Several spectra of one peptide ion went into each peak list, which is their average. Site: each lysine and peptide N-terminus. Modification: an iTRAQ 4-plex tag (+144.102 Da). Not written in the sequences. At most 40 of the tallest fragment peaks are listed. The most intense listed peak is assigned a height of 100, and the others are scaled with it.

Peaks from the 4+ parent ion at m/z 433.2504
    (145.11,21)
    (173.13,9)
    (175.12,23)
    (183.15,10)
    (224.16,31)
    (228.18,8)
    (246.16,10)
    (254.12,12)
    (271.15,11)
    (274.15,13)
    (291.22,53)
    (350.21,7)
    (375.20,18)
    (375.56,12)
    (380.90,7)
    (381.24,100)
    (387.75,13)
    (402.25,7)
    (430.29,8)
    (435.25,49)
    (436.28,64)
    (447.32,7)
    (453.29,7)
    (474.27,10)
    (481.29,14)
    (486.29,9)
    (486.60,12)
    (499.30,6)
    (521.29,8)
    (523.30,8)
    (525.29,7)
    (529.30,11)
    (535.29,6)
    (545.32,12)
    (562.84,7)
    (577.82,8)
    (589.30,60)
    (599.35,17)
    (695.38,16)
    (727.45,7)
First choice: ETVDNRPLVDRK - high
Mods: only the fixed ones
Molecular formula: C68[13C]6H128N22[15N]2O23
Explained intensity: 65%
Bonds covered: 9 of 11
Stretches of unproven order: N5-R6, V9-D10
Peak annotations: 381.24 y8^3, 436.28 y6^2, 589.30 b4, 291.22 y1, 224.16 y2^2, 145.11 tag ion, 375.20 b2, 481.29 int(NRPL), 274.15 b1, 387.75 y5^2, 545.32 y3-NH3, 271.15 int(NR), 246.16 a1, 474.27 b3, 486.29 y11^3, 430.29 y2-NH3, 447.32 y2, 562.84 y8-NH3^2, 535.29 b8^2

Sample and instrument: organism=Plasmodium falciparum. Precursors were fragmented using HCD.